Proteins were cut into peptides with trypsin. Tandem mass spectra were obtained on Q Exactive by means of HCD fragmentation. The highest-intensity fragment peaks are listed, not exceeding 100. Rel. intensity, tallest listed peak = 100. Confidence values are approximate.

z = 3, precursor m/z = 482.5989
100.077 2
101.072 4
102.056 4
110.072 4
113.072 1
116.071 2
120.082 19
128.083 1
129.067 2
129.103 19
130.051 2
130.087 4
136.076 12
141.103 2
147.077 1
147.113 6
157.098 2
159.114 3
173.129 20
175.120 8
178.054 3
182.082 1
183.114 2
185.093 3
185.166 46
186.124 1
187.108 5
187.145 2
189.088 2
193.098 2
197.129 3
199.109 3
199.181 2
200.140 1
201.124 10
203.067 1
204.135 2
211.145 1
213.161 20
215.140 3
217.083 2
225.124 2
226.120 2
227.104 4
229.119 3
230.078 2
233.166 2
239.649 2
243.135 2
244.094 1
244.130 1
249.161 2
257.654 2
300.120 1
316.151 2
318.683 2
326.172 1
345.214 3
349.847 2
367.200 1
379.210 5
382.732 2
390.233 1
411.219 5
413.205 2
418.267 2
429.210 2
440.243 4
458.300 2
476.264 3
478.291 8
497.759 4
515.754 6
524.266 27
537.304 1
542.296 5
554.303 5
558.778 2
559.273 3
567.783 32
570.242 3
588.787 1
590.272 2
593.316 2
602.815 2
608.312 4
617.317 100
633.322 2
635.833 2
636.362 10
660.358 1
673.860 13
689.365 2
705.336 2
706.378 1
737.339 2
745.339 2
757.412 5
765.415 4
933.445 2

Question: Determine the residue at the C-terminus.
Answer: Arginine, written R.

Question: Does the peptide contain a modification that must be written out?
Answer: No modifications to list.

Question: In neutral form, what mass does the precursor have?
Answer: Using (m/z − 1.00728) × 3, the mass is 1444.775 Da.

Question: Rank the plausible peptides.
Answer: VIVSPEVEDRFR
Certainty: 99%

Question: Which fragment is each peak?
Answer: 102.056 imm. E | 120.082 imm. F | 157.098 internal SP-CO | 159.114 internal VS-CO | 175.120 y1 | 185.093 internal SP | 185.166 a2 | 187.108 internal VS | 199.109 internal PE-CO | 201.124 internal EV-CO | 213.161 b2 | 227.104 internal PE | 229.119 internal EV | 239.649 y3++ | 326.172 internal PEV | 411.219 y6++ | 413.205 internal VSPE | 478.291 y3 | 515.754 y8-NH3++ | 524.266 y8++ | 558.778 y9-H2O++ | 559.273 y9-NH3++ | 567.783 y9++ | 570.242 internal PEVED | 593.316 y4 | 608.312 y10-H2O++ | 617.317 y10++ | 673.860 y11++ | 705.336 y5-NH3 | 933.445 y7-NH3

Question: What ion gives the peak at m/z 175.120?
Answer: m/z 175.120 is labelled y1, which refers to the last residue (R), charge 1+.

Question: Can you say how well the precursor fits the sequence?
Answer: That is an error of +5.1 ppm, since the calculated m/z is 482.5964.

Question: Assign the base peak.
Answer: What appears at m/z 617.317 is y10++, namely the last 10 residues (VSPEVEDRFR), charge 2+.